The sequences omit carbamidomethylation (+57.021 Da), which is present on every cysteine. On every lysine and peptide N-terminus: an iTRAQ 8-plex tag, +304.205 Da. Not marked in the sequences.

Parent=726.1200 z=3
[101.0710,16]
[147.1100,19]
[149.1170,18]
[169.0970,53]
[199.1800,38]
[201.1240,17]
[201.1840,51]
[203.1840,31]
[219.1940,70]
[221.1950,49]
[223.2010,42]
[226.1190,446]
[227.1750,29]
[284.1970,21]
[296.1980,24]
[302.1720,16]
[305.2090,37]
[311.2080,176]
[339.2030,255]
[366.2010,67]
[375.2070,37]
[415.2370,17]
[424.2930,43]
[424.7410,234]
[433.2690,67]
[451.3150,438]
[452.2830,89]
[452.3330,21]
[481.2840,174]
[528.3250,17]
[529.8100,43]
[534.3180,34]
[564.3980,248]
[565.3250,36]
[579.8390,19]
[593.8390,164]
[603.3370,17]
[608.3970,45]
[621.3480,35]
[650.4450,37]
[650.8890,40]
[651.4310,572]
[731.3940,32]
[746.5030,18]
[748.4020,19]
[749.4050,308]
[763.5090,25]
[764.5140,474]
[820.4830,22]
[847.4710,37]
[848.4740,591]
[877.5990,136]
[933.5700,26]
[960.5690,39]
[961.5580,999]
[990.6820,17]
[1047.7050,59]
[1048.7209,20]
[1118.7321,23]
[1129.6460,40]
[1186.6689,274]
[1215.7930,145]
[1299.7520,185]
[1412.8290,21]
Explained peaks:
- 101.07: immonium Q
- 169.10: internal PA
- 199.18: internal LI-CO
- 201.12: internal LS
- 226.12: internal PAG
- 227.18: internal LI
- 284.20: internal GLI
- 305.21: whole tag
- 339.20: internal LPAG
- 433.27: b1
- 451.32: y1
- 452.28: internal PAGLI
- 534.32: b2
- 564.40: y2
- 603.34: b3-H2O
- 608.40: y9^2+
- 621.35: b3
- 651.43: y3
- 731.39: b4-H2O
- 746.50: y4-H2O
- 749.41: b4
- 764.51: y4
- 820.48: a5
- 848.47: b5
- 877.60: y5
- 961.56: b6
- 990.68: y6
- 1047.71: y7
- 1118.73: y8
- 1129.65: b8
- 1186.67: b9
- 1215.79: y9
- 1299.75: b10
- 1412.83: b11
Ranked matches:
1) QTSQVLPAGLILSIK, probability 99%
Modifications: only the fixed ones | Chemical formula: C85[13C]14H174N24[15N]2O27 | Calculated mass: 2175.3452 Da | Matched intensity: 78% | Taxon: Phaeodactylum tricornutum | Neutral mass: 2175.338 Da

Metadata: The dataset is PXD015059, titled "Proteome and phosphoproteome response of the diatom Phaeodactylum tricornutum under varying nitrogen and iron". The sample was sourced from Phaeodactylum tricornutum. Recorded for this sample: material: cells. The proteins had been digested by trypsin. Instrument used: LTQ Orbitrap Velos.